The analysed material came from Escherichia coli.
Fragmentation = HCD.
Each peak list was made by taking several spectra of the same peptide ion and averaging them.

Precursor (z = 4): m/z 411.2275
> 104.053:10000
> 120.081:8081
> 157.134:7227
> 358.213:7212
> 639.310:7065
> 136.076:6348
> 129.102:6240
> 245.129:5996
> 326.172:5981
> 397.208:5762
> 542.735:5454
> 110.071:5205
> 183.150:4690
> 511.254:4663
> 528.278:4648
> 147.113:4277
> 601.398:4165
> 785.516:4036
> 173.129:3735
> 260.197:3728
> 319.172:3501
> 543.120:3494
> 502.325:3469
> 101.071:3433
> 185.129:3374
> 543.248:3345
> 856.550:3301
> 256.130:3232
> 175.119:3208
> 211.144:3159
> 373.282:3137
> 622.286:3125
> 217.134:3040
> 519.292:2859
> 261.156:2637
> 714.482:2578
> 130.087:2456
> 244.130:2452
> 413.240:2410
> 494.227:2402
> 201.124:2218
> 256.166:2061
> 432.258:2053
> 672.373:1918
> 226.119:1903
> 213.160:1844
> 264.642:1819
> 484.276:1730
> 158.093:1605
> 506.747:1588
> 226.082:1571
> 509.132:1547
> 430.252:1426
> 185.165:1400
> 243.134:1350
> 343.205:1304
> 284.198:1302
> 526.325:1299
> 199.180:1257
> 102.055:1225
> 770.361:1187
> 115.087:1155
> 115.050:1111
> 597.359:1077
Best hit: PLDANQM[+15.9949]AALVELLK (confidence 99%)
Modified residues: oxidation on M7
Formula: C72H124N18O23S
Explained intensity: 45%
Backbone bonds with an ion: 13 of 14
From protein: Aconitate hydratase B (acnB, P36683)
Protein positions: 21-35
Annotation: {"147.11": "y1", "260.20": "y2", "373.28": "y3", "502.33": "y4", "601.40": "y5", "714.48": "y6", "785.52": "y7", "856.55": "y8", "211.14": "b2", "326.17": "b3", "397.21": "b4", "511.25": "b5", "639.31": "b6", "129.10": "y1-H2O", "130.09": "y1-NH3", "494.23": "b5-NH3", "622.29": "b6-NH3", "183.15": "a2", "256.17": "AAL internal", "284.20": "ALV internal", "413.24": "ALVE internal", "101.07": "imm Q", "102.06": "imm E", "104.05": "imm M"}